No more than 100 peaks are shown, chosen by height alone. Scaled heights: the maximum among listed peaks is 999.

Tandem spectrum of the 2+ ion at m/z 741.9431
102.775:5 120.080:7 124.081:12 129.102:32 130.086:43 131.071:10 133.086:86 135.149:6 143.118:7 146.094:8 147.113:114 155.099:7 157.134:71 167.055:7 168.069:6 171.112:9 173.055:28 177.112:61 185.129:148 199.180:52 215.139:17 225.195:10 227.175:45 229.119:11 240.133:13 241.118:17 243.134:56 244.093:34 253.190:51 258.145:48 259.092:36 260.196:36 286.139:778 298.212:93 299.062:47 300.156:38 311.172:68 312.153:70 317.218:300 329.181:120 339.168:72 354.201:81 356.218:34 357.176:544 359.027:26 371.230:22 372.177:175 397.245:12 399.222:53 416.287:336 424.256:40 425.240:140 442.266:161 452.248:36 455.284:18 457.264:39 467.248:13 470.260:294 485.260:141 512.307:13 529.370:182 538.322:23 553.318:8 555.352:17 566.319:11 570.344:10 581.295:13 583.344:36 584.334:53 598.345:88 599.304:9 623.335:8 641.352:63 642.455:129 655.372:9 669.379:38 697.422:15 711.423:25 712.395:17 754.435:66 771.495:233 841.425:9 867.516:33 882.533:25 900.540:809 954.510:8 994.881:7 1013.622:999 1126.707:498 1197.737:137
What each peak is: none made
Top candidate: unidentified
Observed mass: 1481.872 Da

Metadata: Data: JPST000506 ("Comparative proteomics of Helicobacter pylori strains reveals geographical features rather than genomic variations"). The sample: organism: Helicobacter pylori. Proteins were cut into peptides with trypsin.